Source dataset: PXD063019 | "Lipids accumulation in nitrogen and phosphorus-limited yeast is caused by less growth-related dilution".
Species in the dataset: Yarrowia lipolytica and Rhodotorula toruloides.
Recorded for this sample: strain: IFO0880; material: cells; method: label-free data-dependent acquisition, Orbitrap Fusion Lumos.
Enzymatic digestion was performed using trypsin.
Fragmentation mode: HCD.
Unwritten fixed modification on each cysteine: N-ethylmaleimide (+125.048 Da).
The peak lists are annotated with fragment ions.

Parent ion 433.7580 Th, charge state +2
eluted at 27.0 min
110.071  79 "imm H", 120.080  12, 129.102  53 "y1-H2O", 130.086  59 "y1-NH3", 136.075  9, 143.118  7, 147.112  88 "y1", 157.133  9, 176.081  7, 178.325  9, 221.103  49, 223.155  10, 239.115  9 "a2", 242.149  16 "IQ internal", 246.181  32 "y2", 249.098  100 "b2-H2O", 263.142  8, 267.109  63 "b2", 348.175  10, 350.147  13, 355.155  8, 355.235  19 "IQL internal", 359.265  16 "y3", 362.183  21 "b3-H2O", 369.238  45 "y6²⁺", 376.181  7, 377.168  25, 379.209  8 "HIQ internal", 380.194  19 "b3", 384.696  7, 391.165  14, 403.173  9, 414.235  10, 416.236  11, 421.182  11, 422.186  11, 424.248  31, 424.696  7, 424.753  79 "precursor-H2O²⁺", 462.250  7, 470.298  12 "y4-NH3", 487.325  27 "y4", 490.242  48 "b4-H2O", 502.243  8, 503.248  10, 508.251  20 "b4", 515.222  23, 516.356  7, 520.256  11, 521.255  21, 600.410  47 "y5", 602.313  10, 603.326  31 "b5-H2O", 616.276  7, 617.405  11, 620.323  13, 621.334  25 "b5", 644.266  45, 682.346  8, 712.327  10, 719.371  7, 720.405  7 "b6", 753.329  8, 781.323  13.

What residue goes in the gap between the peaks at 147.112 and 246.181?
A difference of 99.069 is observed; it matches valine (V), residue mass 99.068.

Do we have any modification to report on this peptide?
No reportable modification.

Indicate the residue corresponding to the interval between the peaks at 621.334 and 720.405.
The two peaks differ by 99.071; this matches valine (V), residue mass 99.068.

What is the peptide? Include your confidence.
EHIQLVK [0.99]

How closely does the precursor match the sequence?
The calculated m/z equals 433.7584; accordingly, the error equals -0.8 ppm.

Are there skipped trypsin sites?
No missed sites.

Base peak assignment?
The m/z 249.098 peak is b2-H2O, meaning the first 2 residues (EH), charge 1+ after loss of water.